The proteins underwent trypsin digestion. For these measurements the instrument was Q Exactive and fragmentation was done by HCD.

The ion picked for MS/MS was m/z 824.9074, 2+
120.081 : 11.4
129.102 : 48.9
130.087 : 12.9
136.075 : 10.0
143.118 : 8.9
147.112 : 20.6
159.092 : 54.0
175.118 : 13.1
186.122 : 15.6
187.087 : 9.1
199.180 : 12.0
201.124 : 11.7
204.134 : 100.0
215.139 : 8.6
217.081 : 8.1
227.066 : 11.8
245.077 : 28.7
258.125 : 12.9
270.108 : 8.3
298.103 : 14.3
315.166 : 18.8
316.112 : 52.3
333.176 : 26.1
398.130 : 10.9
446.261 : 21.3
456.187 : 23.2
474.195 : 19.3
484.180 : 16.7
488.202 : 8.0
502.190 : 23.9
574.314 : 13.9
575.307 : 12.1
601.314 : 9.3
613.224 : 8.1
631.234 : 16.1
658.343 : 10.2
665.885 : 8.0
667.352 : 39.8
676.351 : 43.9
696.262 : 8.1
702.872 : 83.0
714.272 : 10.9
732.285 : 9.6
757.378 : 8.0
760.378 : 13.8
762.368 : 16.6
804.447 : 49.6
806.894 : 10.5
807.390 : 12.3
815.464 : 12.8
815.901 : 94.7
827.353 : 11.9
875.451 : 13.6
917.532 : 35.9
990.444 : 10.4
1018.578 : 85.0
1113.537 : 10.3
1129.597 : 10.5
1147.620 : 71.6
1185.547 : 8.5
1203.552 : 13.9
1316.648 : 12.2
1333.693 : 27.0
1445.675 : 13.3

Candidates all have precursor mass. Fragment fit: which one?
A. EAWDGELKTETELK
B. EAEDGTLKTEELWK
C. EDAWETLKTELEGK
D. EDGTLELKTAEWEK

C, which is EDAWETLKTELEGK. Totals of matched b and y ions: 5 for A, 6 for B, 23 for C and 4 for D.

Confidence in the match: near certain, 99%
Interpreted peaks: y2 at 204.134, p-H2O 2+ at 815.901, y9 at 1018.578, y12 2+ at 702.872, y10 at 1147.620, imm. W at 159.092, b3 at 316.112, y7 at 804.447, y1-H2O at 129.102, y6 at 676.351, y11 2+ at 667.352, y8 at 917.532, b2 at 245.077, y11 at 1333.693, y3 at 333.176, b4 at 502.190, y4 at 446.261, y1 at 147.112, a4 at 474.195, y3-H2O at 315.166, b4-H2O at 484.180, b5 at 631.234, y2-H2O at 186.122, b3-H2O at 298.103, b10 at 1203.552, y10 2+ at 574.314, y13 2+ at 760.378, b12 at 1445.675, internal AW at 258.125, y1-NH3 at 130.087, b11 at 1316.648, y5 at 575.307, b7-H2O at 827.353, b2-H2O at 227.066, b6-H2O at 714.272, y6-H2O at 658.343, b6 at 732.285, internal TL at 215.139, b10-H2O at 1185.547, a2 at 217.081, b5-H2O at 613.224